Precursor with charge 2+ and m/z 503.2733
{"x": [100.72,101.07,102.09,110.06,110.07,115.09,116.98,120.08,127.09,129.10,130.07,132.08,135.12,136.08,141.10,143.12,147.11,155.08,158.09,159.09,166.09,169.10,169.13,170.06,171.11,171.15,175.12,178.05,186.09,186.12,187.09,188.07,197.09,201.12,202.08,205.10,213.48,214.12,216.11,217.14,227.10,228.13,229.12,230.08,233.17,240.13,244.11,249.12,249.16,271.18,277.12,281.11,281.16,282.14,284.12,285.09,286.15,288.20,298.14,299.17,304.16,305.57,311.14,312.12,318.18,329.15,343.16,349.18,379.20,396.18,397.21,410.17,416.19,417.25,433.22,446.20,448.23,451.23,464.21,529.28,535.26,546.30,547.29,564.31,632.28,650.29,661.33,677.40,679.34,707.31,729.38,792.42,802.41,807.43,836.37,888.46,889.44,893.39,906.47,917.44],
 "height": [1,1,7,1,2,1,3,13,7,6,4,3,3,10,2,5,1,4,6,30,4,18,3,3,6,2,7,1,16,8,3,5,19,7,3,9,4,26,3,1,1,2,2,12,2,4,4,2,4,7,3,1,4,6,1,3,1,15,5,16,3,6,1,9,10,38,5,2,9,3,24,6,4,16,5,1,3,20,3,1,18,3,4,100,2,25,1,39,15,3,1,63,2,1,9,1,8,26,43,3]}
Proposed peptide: VNDLIEFR - high, 99%
PTMs: none; Precursor mass error: +2.9 ppm; Intensity explained: 50%; Backbone bonds with an ion: 6 of 7; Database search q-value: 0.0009; Protein match: Dynein axonemal heavy chain 5 (Dnah5, Q8VHE6); Position in protein: 820-827; Taxon: Mus musculus
Ions assigned: 120.08 [immonium F]; 158.09 [y1-NH3+]; 175.12 [y1+]; 186.12 [a2+]; 197.09 [b2-NH3+]; 201.12 [internal DL-CO]; 202.08 [internal ND-CO]; 214.12 [b2+]; 229.12 [internal DL]; 230.08 [internal ND]; 249.12 [internal EF-CO]; 277.12 [internal EF]; 311.14 [b3-H2O+]; 312.12 [b3-NH3+]; 329.15 [b3+]; 343.16 [internal NDL]; 433.22 [y3-H2O+]; 451.23 [y3+]; 546.30 [y4-H2O+]; 547.29 [y4-NH3+]; 564.31 [y4+]; 677.40 [y5+]; 792.42 [y6+]; 888.46 [y7-H2O+]; 889.44 [y7-NH3+]; 906.47 [y7+]

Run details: Organism of origin: Mus musculus. Peptides were generated by digestion with trypsin. The spectra were recorded with HCD fragmentation.